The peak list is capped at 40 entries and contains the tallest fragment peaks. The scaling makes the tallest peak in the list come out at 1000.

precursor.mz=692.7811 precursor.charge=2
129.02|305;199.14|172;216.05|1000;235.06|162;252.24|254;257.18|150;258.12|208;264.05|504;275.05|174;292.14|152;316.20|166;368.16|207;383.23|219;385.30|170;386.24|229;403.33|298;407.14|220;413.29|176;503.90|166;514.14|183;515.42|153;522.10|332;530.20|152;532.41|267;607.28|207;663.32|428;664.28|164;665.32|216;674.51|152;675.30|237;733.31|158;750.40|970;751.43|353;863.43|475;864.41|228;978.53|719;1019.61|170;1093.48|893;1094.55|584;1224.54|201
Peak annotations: 257.18 is y(2)-H2O, 258.12 is y(2)-NH3, 264.05 is a(2), 275.05 is y(2) or b(2)-NH3, 292.14 is b(2), 385.30 is y(3)-H2O, 386.24 is y(3)-NH3, 403.33 is y(3), 407.14 is b(3), 522.10 is b(4), 532.41 is y(4), 607.28 is a(5), 663.32 is y(5), 664.28 is y(5) 13C, 733.31 is y(6)-NH3, 750.40 is y(6), 751.43 is y(6) 13C, 863.43 is y(7), 864.41 is y(7) 13C, 978.53 is y(8), 1093.48 is y(9), 1094.55 is y(9) 13C, 1224.54 is y(10)
Best candidate: C(cam)MDDLSMEQQK (confident)
Calculated monoisotopic mass: 1383.5469 Da
Error: +0.6 ppm
Explained intensity: 66%
Bond coverage: 8 of 10
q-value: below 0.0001
Neutral mass: 1383.548 Da

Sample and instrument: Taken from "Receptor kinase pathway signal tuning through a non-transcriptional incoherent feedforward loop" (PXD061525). Sample origin: Arabidopsis thaliana. The sample: treatment: CLE45 peptide; material: roots; dose: 20 nM; time: 3 h treatment; extract: anti-GFP immunoprecipitate, gel lane 15-250 kDa. The proteins were cleaved with trypsin. For these measurements the instrument was Orbitrap Fusion. Fragment tolerance: 0.5 m/z.